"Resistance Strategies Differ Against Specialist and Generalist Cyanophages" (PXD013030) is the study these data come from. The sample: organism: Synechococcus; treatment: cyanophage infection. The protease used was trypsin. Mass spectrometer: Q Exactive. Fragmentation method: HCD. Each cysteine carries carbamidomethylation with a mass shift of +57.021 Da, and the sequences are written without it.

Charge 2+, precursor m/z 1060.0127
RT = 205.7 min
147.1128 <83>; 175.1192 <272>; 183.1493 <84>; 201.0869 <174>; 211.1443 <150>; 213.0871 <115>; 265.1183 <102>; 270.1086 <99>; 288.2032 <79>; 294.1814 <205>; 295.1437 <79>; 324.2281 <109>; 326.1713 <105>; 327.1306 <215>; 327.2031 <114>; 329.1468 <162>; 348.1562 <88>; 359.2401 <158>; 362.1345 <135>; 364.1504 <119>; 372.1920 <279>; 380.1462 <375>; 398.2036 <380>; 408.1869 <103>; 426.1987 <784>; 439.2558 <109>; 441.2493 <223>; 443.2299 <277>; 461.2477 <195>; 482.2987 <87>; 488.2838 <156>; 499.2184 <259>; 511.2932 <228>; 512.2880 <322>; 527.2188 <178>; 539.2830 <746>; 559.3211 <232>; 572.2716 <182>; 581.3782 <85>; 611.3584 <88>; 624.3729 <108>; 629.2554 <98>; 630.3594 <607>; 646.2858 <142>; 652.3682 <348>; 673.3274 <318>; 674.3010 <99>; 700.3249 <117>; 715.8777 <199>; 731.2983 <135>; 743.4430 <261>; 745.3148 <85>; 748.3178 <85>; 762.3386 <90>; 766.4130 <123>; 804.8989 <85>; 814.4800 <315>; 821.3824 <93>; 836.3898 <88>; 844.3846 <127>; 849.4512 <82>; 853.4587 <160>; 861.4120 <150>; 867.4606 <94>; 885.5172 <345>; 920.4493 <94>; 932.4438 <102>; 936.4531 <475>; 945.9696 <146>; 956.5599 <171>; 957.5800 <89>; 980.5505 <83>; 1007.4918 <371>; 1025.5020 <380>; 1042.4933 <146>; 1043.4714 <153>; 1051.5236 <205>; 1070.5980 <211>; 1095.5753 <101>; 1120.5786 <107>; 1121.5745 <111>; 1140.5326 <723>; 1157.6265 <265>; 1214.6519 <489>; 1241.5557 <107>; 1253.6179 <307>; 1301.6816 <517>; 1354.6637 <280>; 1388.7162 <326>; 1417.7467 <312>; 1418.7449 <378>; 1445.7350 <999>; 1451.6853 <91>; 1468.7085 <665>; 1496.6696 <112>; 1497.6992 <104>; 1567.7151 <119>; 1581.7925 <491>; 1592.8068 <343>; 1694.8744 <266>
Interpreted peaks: 175.1192 = y1 | 265.1183 = b2 | 288.2032 = y2 | 327.2031 = AAAI internal | 359.2401 = y3 | 362.1345 = b3-H2O | 364.1504 = TDF internal | 380.1462 = b3 | 488.2838 = y4 | 499.2184 = a4 | 527.2188 = b4 | 559.3211 = y5 | 630.3594 = y6 | 731.2983 = b6 | 743.4430 = y7 | 814.4800 = y8 | 885.5172 = y9 | 956.5599 = y10 | 1070.5980 = y11 | 1157.6265 = y12 | 1214.6519 = y13 | 1301.6816 = y14 | 1388.7162 = y15 | 1445.7350 = y16 | 1592.8068 = y17
Shortlist:
1. YTDFFGSSGSNAAAIAAEALR (99%)
Elemental formula: C93H139N25O32
Calculated monoisotopic mass: 2118.0018 Da
Error: +4.3 ppm
Explained intensity: 32%
Bonds covered: 19 of 20
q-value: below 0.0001
Precursor neutral mass: 2118.011 Da